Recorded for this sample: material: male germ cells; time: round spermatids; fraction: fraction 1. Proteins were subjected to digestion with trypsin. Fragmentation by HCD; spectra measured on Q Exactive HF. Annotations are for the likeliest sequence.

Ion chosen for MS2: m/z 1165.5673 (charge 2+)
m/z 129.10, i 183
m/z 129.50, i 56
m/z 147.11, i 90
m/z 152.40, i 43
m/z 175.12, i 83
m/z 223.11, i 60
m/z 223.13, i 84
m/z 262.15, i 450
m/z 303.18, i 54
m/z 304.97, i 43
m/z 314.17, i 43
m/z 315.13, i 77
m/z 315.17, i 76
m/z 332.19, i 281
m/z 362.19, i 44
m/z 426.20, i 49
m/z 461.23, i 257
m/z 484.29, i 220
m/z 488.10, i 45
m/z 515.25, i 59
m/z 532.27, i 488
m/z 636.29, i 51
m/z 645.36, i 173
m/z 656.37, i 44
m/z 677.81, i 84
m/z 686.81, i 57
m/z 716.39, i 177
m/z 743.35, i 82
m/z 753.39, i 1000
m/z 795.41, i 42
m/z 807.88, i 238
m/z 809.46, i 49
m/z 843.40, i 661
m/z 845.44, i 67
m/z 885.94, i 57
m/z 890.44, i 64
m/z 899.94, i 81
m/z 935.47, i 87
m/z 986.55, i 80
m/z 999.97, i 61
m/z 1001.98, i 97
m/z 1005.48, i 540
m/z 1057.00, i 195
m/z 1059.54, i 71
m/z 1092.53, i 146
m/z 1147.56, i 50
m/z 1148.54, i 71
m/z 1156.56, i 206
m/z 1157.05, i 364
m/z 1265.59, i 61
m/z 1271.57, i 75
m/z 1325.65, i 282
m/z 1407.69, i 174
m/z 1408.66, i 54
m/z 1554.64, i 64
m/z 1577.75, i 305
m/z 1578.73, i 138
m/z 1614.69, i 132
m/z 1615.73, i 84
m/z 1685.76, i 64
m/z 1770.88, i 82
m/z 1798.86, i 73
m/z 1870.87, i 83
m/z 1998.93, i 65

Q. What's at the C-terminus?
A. Lysine, K.

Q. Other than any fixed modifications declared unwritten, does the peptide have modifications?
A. No, none to report.

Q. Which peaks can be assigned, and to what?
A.
* 147.11 = y1 +K
* 332.19 = y3 +NA
* 461.23 = y4 +E
* 532.27 = y5 +A
* 645.36 = y6 +I
* 716.39 = y7 +A
* 845.44 = y8 +E
* 1325.65 = y12
* 1577.75 = y14 +HD
* 1001.98 = y18^2
* 484.29 = b4
* 753.39 = b7 +PGD
* 890.44 = b8 +H
* 1005.48 = b9 +D
* 1271.57 = b11 +HE
* 636.29 = b11^2
* 686.81 = b12^2 +T
* 743.35 = b13^2 +L
* 807.88 = b14^2 +E
* 1685.76 = b15 +A
* 843.40 = b15^2
* 1798.86 = b16 +I
* 899.94 = b16^2
* 935.47 = b17^2 +A
* 1998.93 = b18 +E
* 999.97 = b18^2
* 1057.00 = b19^2 +N
* 1092.53 = b20^2 +A
* 129.10 = y1-H2O
* 315.17 = y3-NH3
* 515.25 = y5-NH3
* 677.81 = b12-H2O^2
* 1770.88 = a16
* 1156.56 = precursor-H2O^2
* 1157.05 = precursor-NH3^2
* 314.17 = int. LEA
* 315.13 = int. AEN

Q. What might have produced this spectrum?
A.
1) IVDRPGDHDHETLEAIAENAK, probability 99%

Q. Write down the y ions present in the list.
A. y1, y3, y4, y5, y6, y7, y8, y12, y14 and y18.

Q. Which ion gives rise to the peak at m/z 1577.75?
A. What appears at m/z 1577.75 is y14, namely the last 14 residues (HDHETLEAIAENAK), charge 1+.